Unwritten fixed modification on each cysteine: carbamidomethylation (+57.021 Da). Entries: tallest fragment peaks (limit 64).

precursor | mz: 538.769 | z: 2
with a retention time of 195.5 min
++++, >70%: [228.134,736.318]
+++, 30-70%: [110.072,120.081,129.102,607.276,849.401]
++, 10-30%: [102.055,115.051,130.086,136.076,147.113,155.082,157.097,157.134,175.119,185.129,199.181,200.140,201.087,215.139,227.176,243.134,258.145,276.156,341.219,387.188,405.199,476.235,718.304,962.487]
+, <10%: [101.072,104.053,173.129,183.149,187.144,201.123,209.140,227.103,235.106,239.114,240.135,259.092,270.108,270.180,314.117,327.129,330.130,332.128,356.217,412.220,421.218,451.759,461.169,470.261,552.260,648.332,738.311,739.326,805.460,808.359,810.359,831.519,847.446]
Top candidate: (+43.01)-ALLEMAEEK
Confidence: 99%
Modified residues: carbamylation on the N-terminus
Molecular formula: C45H77N11O17S
Theoretical neutral mass: 1075.5220 Da
Backbone bonds with an ion: 8 of 8
Protein match: Alpha-taxilin (TXLNA, P40222)
Observed mass: 1075.523 Da
Peak labels: 102.055 [immonium E]; 104.053 [immonium M]; 115.051 [b1]; 129.102 [y1-H2O]; 130.086 [y1-NH3]; 147.113 [y1]; 199.181 [int(LL-CO)]; 200.140 [a2]; 201.087 [int(AE)]; 215.139 [int(LE-CO)]; 227.176 [int(LL)]; 228.134 [b2]; 243.134 [int(LE)]; 258.145 [y2-H2O]; 259.092 [int(EE)]; 276.156 [y2]; 314.117 [int(EMA-H2O)]; 330.130 [int(AEE)]; 332.128 [int(EMA)]; 341.219 [b3]; 356.217 [int(LLE)]; 387.188 [y3-H2O]; 405.199 [y3]; 461.169 [int(EMAE)]; 470.261 [b4]; 476.235 [y4]; 607.276 [y5]; 718.304 [y6-H2O]; 736.318 [y6]; 849.401 [y7]; 962.487 [y8]

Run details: The sample is from Homo sapiens. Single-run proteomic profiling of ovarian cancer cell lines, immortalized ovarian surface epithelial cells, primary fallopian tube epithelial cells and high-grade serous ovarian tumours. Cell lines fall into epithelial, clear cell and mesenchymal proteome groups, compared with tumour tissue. Sample details: material: cell line; strain: SNU119. Proteolysis: trypsin. Fragmentation used: HCD.